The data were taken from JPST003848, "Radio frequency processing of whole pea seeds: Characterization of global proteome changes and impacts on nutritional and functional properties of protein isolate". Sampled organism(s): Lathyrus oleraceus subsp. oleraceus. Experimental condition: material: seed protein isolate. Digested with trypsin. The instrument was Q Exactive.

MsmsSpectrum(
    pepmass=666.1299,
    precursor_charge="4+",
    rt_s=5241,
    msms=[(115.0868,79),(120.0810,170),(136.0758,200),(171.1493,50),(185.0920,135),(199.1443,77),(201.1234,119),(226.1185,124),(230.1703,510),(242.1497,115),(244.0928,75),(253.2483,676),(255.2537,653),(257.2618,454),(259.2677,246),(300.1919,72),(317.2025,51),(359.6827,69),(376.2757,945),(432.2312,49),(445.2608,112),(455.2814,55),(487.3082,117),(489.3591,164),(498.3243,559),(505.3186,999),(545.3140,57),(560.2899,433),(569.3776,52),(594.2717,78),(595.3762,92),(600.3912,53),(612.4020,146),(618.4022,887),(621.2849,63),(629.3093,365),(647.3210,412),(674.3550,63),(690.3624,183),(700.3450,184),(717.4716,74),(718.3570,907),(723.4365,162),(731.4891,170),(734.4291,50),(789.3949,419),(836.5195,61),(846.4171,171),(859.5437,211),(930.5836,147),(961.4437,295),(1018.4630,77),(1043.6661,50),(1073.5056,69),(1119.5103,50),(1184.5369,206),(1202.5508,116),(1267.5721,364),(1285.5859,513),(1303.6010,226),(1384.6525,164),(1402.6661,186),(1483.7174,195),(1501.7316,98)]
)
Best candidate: [TMT6plex]-SQDSAAGDGTTTVVVIAGALLEK[TMT6plex]
Reliability: 90%
PTMs: a TMT 6/10/11-plex tag on the N-terminus and a TMT 6/10/11-plex tag on K23; Theoretical neutral mass: 2660.4638 Da; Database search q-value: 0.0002; Stretches of unproven order: T11-V15, G18-A19
Assignments: int(VV-CO) = 171.1493, int(VV) = 199.1443, int(TV) = 201.1234, cleaved tag = 230.1703, int(IAG) = 242.1497, int(QD) = 244.0928, int(TVV) = 300.1919, b1 = 317.2025, y1 = 376.2757, b2 = 445.2608, y2-H2O = 487.3082, y2 = 505.3186, b3 = 560.2899, y3-H2O = 600.3912, y10-H2O^2 = 612.4020, y3 = 618.4022, b4-H2O = 629.3093, b4 = 647.3210, a5 = 690.3624, b5-H2O = 700.3450, b5 = 718.3570, y4 = 731.4891, b6 = 789.3949, b7 = 846.4171, y6 = 859.5437, y7 = 930.5836, b8 = 961.4437, b9 = 1018.4630, y8 = 1043.6661, b10 = 1119.5103, b11-H2O = 1202.5508, b12-H2O = 1303.6010, b13-H2O = 1402.6661, b14-H2O = 1501.7316